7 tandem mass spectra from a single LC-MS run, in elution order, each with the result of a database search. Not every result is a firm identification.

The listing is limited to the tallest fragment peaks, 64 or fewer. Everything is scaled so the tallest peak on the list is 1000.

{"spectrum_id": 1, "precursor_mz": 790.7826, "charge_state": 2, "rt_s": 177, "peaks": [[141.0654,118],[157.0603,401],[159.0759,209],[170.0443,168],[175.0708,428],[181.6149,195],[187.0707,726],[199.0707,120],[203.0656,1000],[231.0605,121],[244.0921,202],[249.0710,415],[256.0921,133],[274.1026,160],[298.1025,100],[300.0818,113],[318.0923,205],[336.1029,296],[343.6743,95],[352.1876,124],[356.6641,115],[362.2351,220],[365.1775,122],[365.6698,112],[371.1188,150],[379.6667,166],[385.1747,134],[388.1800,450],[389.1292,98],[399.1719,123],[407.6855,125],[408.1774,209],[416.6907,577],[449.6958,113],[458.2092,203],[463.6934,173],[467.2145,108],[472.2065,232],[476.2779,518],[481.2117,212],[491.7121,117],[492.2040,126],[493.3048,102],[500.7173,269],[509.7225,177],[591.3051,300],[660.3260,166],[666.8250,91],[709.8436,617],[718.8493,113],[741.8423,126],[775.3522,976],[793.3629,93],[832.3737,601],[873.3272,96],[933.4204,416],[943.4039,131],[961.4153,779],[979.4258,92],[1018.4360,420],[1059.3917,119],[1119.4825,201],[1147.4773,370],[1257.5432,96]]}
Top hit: (tmtpro)-GNDS(ph)DGEGESDD - high, 99%
Observed mass: 1579.551 Da | Order not fixed by the main ion series: S4-D5, G6-E7, G8-E9
Fragment assignments: [(231.06, "y2-18"), (244.09, "internal GEG"), (249.07, "y2"), (256.09, "internal GES-18"), (274.10, "internal GES"), (318.09, "y3-18"), (336.10, "y3"), (362.24, "b1"), (389.13, "internal GESD"), (476.28, "b2"), (591.31, "b3"), (660.33, "b4-98"), (775.35, "b5-98"), (832.37, "b6-98"), (873.33, "b5"), (961.42, "b7-98"), (1018.44, "b8-98"), (1059.39, "b7"), (1147.48, "b9-98")]

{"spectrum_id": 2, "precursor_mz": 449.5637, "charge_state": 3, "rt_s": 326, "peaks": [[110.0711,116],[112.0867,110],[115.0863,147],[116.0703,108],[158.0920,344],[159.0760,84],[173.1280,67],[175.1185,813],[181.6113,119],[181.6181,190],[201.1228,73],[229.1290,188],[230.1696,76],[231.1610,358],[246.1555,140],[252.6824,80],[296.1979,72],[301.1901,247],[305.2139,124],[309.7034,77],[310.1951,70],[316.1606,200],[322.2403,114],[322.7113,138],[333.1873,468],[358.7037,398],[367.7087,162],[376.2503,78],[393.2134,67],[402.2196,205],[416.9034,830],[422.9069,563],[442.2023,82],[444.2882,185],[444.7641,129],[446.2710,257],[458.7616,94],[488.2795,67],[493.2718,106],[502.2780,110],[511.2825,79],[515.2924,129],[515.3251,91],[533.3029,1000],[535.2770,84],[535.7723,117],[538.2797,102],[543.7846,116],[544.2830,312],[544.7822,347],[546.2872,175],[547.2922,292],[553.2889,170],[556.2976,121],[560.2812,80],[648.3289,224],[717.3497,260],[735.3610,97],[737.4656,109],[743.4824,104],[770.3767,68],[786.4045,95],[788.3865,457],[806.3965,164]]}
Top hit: (tmtpro)-RAS(ph)DSLSAR - high, 99%
Observed mass: 1345.669 Da | Order not fixed by the main ion series: A2-S3
Fragment assignments: [(112.09, "imm R-17"), (158.09, "y1-17"), (159.08, "internal SA"), (173.13, "internal SL-28"), (175.12, "y1"), (201.12, "internal SL"), (229.13, "y2-17"), (231.16, "b1^2"), (246.16, "y2"), (301.19, "b3-98^2"), (305.21, "whole tag"), (316.16, "y3-17"), (333.19, "y3"), (358.70, "b4-98^2"), (402.22, "b5-98^2"), (416.90, "precursor-98^3"), (442.20, "b5-18^2"), (446.27, "y4"), (458.76, "b6-98^2"), (502.28, "b7-98^2"), (515.29, "y5-18"), (515.33, "b2-17"), (533.30, "y5"), (648.33, "y6"), (717.35, "y7-98"), (788.39, "y8-98")]

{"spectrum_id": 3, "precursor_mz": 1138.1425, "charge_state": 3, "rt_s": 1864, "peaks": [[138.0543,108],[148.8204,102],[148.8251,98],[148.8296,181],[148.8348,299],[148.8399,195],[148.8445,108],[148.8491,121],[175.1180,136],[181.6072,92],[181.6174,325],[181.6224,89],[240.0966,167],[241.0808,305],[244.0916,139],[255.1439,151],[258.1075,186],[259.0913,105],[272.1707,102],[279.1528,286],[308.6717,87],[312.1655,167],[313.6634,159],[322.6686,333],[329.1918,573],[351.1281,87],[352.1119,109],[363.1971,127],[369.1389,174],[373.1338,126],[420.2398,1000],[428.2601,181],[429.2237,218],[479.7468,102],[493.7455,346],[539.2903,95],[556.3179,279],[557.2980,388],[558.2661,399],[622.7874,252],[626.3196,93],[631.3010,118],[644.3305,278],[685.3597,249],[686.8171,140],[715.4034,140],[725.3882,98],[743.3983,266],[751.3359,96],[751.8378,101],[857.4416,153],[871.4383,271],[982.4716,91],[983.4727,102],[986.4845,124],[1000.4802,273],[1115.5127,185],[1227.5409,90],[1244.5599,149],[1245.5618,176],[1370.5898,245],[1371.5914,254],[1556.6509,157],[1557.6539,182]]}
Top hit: (tmtpro)-N(deam)HS(ph)VNEEEQEEQGEGSEDEWEQVGPR - fairly high, 90%
Observed mass: 3411.406 Da | Order not fixed by the main ion series: S3-S16
Fragment assignments: [(175.12, "y1"), (240.10, "internal EQ-18"), (241.08, "internal EE-18"), (244.09, "internal NE"), (255.14, "y2-17"), (258.11, "internal EQ"), (259.09, "internal EE"), (272.17, "y2"), (279.15, "b2^2"), (312.17, "y3-17"), (313.66, "b3-98^2"), (329.19, "y3"), (363.20, "b4-98^2"), (373.13, "internal NEE"), (420.24, "b1"), (428.26, "y4"), (539.29, "b2-18"), (556.32, "y5"), (557.30, "b2"), (626.32, "b3-98"), (685.36, "y6"), (725.39, "b4-98"), (871.44, "y7"), (982.47, "y8-18"), (983.47, "y8-18+i"), (1000.48, "y8"), (1115.51, "y9"), (1244.56, "y10"), (1245.56, "y10+i"), (1370.59, "y12-18"), (1371.59, "y12-18+i"), (1556.65, "y14-18"), (1557.65, "y14-18+i")]

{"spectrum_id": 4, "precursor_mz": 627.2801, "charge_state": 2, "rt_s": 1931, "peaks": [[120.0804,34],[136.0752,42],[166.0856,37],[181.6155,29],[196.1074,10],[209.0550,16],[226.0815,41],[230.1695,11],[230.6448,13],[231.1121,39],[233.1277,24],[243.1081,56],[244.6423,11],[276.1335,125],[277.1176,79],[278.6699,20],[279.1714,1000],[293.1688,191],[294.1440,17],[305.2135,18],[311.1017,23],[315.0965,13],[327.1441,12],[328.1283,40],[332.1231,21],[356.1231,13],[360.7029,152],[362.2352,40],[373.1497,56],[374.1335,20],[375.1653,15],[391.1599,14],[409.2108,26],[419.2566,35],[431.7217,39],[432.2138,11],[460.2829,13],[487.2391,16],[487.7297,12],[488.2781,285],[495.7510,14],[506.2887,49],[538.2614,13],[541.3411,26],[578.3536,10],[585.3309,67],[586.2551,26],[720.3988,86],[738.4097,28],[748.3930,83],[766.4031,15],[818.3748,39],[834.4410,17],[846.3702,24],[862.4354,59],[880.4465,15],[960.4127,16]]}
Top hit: (tmtpro)-GGS(ph)PYNQF - high, 99%
Observed mass: 1252.546 Da | Order not fixed by the main ion series: P4-Y5
Fragment assignments: [(120.08, "imm F"), (136.08, "imm Y"), (166.09, "y1"), (276.13, "y2-18"), (277.12, "y2-17"), (294.14, "y2"), (305.21, "whole tag"), (362.24, "b1"), (375.17, "internal PYN"), (391.16, "y3-17"), (419.26, "b2"), (488.28, "b3-98"), (585.33, "b4-98"), (586.26, "b3"), (748.39, "b5-98"), (818.37, "a5"), (846.37, "b5"), (862.44, "b6-98"), (960.41, "b6")]

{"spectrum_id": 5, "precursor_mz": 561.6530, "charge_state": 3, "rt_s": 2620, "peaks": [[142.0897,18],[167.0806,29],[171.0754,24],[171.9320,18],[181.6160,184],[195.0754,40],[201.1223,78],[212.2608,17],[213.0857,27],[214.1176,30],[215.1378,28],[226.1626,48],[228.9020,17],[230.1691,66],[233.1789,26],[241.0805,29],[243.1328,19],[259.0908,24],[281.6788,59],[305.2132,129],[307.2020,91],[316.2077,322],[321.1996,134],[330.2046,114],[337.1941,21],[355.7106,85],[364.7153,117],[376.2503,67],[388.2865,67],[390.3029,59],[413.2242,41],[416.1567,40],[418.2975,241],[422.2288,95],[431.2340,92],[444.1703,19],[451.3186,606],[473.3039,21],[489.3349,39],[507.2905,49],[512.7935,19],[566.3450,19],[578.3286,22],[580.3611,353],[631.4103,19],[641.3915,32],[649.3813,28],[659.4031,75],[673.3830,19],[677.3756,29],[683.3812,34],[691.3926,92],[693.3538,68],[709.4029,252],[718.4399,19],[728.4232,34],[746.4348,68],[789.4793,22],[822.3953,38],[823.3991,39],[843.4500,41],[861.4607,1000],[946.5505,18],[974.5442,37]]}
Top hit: (tmtpro)-LAS(-h2o)TSDIEEK(tmtpro) - medium, 70%; alternatively (tmtpro)-LAST(-h2o)SDIEEK(tmtpro) - very low, 20%
Observed mass: 1681.937 Da
Fragment assignments for the first candidate: [(171.08, "internal S(-h2o)T"), (215.14, "internal IE-28"), (226.16, "y1^2"), (241.08, "internal EE-18"), (243.13, "internal IE"), (259.09, "internal EE"), (281.68, "y2-18^2"), (305.21, "whole tag"), (390.30, "a1"), (418.30, "b1"), (451.32, "y1"), (489.33, "b2"), (580.36, "y2"), (631.41, "a4"), (641.39, "b4-18"), (659.40, "b4"), (691.39, "y3-18"), (709.40, "y3"), (718.44, "a5"), (728.42, "b5-18"), (746.43, "b5"), (843.45, "b6-18"), (861.46, "b6"), (946.55, "a7"), (974.54, "b7")]

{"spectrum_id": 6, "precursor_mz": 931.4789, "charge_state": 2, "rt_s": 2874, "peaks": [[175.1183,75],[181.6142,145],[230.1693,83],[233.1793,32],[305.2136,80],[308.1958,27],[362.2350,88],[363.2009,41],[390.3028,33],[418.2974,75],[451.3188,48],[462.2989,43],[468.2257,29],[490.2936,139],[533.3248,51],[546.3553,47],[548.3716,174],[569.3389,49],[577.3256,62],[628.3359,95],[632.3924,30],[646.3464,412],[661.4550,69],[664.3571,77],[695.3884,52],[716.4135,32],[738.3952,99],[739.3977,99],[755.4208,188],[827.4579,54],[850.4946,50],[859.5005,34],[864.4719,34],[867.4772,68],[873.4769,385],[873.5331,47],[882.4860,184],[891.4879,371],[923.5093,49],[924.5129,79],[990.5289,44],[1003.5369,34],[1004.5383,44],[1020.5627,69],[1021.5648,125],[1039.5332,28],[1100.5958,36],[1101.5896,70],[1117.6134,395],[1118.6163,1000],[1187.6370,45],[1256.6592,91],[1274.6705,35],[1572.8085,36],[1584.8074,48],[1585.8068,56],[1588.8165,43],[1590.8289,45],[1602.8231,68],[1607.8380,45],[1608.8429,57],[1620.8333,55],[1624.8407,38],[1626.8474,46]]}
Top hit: (tmtpro)-GQSS(ph)PPPAPPIC(cam)LR selected as M+1 - fairly high, 85%; alternatively other - very low, 15%
Observed mass: 1860.943 Da (M+1 peak) | Order not fixed by the main ion series: P7-A8, P9-L13
Fragment assignments: [(175.12, "y1"), (305.21, "whole tag"), (308.20, "internal PPI"), (362.24, "b1"), (363.20, "internal PPPA"), (462.30, "a2"), (468.23, "internal PPIC(cam)"), (490.29, "b2"), (577.33, "b3"), (646.35, "b4-98"), (738.40, "y6-17"), (739.40, "y6-17+i"), (755.42, "y6"), (923.51, "y8"), (924.51, "y8+i"), (1003.54, "y9-17"), (1004.54, "y9-17+i"), (1020.56, "y9"), (1021.56, "y9+i"), (1100.60, "y10-17"), (1101.59, "y10-17+i"), (1117.61, "y10"), (1118.62, "y10+i")]

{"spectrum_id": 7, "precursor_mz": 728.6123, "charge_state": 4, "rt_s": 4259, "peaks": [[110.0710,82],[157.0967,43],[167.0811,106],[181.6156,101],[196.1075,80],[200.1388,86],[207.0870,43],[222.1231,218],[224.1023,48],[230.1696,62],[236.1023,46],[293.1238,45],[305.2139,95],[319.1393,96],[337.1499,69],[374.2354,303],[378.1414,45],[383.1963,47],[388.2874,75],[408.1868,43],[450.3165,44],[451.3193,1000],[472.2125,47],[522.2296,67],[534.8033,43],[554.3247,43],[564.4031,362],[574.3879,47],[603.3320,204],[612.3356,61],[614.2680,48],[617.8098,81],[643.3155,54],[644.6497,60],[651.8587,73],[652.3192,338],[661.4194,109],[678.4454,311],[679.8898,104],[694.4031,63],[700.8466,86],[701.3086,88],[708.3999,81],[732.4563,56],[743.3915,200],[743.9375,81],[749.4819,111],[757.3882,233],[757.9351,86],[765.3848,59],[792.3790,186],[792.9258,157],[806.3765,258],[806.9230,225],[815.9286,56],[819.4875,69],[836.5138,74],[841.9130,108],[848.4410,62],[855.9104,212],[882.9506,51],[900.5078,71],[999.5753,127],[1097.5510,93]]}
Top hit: (tmtpro)-S(ph)PTLSQVHS(ph)PLVTS(ph)PSANLK(tmtpro) - fairly high, 90%; alternatively (tmtpro)-S(ph)PTLSQVHS(ph)PLVT(ph)SPSANLK(tmtpro) - very low, 5%
Observed mass: 2910.420 Da | Order not fixed by the main ion series: P2-V7, P10-L11, T13-P15
Fragment assignments for the first candidate: [(110.07, "imm H"), (305.21, "whole tag"), (378.14, "internal S(ph)PL"), (451.32, "y1"), (472.21, "b1"), (564.40, "y2"), (617.81, "b8^2"), (652.32, "b9-98^2"), (661.42, "y3-17"), (678.45, "y3"), (700.85, "b10-98^2"), (701.31, "b9^2"), (732.46, "y4-17"), (749.48, "y4"), (757.39, "b11-98^2"), (765.38, "b4-18"), (806.38, "b11^2"), (806.92, "b12-98^2"), (819.49, "y5-17"), (836.51, "y5"), (855.91, "b12^2"), (900.51, "b6-98"), (999.58, "b7-98"), (1097.55, "b7")]

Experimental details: In terms of species, the sample is from Homo sapiens. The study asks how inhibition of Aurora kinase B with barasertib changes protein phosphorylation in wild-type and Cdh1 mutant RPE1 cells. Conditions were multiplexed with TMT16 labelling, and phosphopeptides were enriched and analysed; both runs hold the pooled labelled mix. Sample conditions: strain: RPE1; material: cells; tmt mix: wild type and Cdh1 mutant, barasertib and untreated. The enzyme used for digestion was trypsin. Fragment spectra were generated by HCD and measured on Orbitrap Eclipse.